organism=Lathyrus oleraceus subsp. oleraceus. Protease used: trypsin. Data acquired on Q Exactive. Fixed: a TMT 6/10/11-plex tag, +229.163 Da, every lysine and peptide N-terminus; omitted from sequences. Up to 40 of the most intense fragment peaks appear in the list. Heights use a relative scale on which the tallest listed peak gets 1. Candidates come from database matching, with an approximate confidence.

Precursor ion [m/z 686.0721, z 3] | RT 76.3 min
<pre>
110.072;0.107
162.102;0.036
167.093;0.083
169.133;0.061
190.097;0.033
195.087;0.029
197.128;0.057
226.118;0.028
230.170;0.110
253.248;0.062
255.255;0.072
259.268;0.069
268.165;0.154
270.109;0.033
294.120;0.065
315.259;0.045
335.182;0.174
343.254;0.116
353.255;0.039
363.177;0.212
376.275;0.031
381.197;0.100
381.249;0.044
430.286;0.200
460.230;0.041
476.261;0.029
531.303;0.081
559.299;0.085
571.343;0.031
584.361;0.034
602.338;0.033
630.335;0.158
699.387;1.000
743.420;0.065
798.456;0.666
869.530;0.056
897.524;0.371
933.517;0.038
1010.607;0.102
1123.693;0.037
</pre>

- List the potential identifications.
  {"LSPGDVVIIPAGHPVAITA": 0.99}

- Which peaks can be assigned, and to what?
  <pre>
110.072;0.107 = imm(H)
162.102;0.036 = none
167.093;0.083 = GH-CO internal
169.133;0.061 = PV-CO internal
190.097;0.033 = none
195.087;0.029 = GH internal
197.128;0.057 = PV internal
226.118;0.028 = PAG internal
230.170;0.110 = whole tag
253.248;0.062 = none
255.255;0.072 = none
259.268;0.069 = none
268.165;0.154 = PVA internal
270.109;0.033 = PGD internal
294.120;0.065 = none
315.259;0.045 = a(1)
335.182;0.174 = none
343.254;0.116 = b(1)
353.255;0.039 = none
363.177;0.212 = PAGH internal
376.275;0.031 = none
381.197;0.100 = none
381.249;0.044 = PVAI internal
430.286;0.200 = b(2)
460.230;0.041 = PAGHP internal
476.261;0.029 = none
531.303;0.081 = none
559.299;0.085 = PAGHPV internal
571.343;0.031 = y(6)
584.361;0.034 = b(4)
602.338;0.033 = none
630.335;0.158 = none
699.387;1.000 = b(5)
743.420;0.065 = none
798.456;0.666 = b(6)
869.530;0.056 = a(7)
897.524;0.371 = b(7)
933.517;0.038 = y(10)
1010.607;0.102 = b(8)
1123.693;0.037 = b(9)
</pre>

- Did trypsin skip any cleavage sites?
  None present.